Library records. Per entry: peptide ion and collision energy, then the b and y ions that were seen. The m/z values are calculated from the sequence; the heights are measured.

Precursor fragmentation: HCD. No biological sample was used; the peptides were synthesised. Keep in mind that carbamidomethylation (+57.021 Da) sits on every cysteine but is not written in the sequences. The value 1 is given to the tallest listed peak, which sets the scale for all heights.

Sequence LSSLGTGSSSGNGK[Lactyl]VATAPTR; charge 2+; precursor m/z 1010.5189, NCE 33
175.119:0.528 = y1
201.123:0.275 = b2
288.155:0.321 = b3
373.219:1.000 = y3
444.257:0.382 = y4
545.304:0.432 = y5
616.330:0.746 = b7
616.341:0.746 = y6
715.410:0.385 = y7
972.547:0.746 = y9

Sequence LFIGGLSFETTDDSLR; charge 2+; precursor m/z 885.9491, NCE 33
175.119:0.606 = y1
261.160:0.740 = b2
288.203:0.174 = y2
374.244:0.019 = b3
375.235:0.371 = y3
431.265:0.023 = b4
488.287:0.123 = b5
490.262:0.283 = y4
605.289:0.072 = y5
706.337:0.116 = y6
807.384:0.375 = y7
936.427:0.375 = y8
1083.495:0.489 = y9
1170.527:1.000 = y10
1283.611:0.155 = y11
1340.633:0.347 = y12
1397.654:0.861 = y13
1510.738:0.252 = y14

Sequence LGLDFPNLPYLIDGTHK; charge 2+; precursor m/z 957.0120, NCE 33
147.113:0.042 = y1
171.113:0.139 = b2
284.172:0.121 = y2
284.197:0.078 = b3
385.219:0.027 = y3
399.224:0.278 = b4
442.241:0.304 = y4
522.280:0.022 = y9^2+
546.292:0.044 = b5
557.268:0.224 = y5
643.345:0.011 = b6
670.352:0.149 = y6
684.370:0.074 = y12^2+
757.388:0.042 = b7
783.436:0.118 = y7
870.472:0.046 = b8
946.499:0.084 = y8
1043.552:1.000 = y9
1156.636:0.140 = y10
1270.679:0.096 = y11
1367.732:0.742 = y12
1514.800:0.056 = y13
1629.827:0.028 = y14
1629.852:0.028 = b15

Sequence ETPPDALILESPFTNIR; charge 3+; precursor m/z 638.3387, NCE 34
175.119:1.000 = y1
231.098:0.172 = b2
374.211:0.240 = y6^2+
503.294:0.260 = y4
650.362:0.273 = y5
724.351:0.298 = b7
747.415:0.938 = y6
834.447:0.482 = y7
837.435:0.217 = b8
841.959:0.120 = y15^2+
963.489:0.406 = y8
1076.573:0.153 = y9

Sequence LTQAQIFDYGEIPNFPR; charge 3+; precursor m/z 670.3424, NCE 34
175.119:0.081 = y1
215.139:0.068 = b2
272.172:0.073 = y2
315.672:0.158 = y5^2+
343.198:0.020 = b3
372.214:0.010 = y6^2+
414.235:0.054 = b4
419.240:0.048 = y3
533.283:0.095 = y4
542.293:0.079 = b5
630.336:1.000 = y5
655.377:0.071 = b6
743.420:0.117 = y6
802.446:0.013 = b7
872.462:0.059 = y7
917.473:0.057 = b8
929.484:0.146 = y8
1080.536:0.008 = b9
1092.547:0.040 = y9
1137.557:0.015 = b10
1207.574:0.041 = y10
1266.600:0.015 = b11
1354.643:0.013 = y11

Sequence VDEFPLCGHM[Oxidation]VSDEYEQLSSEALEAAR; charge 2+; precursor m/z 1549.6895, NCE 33
175.119:0.843 = y1
317.193:1.000 = y3
344.145:0.772 = b3
630.357:0.848 = y6
846.432:0.589 = y8
933.464:0.825 = y9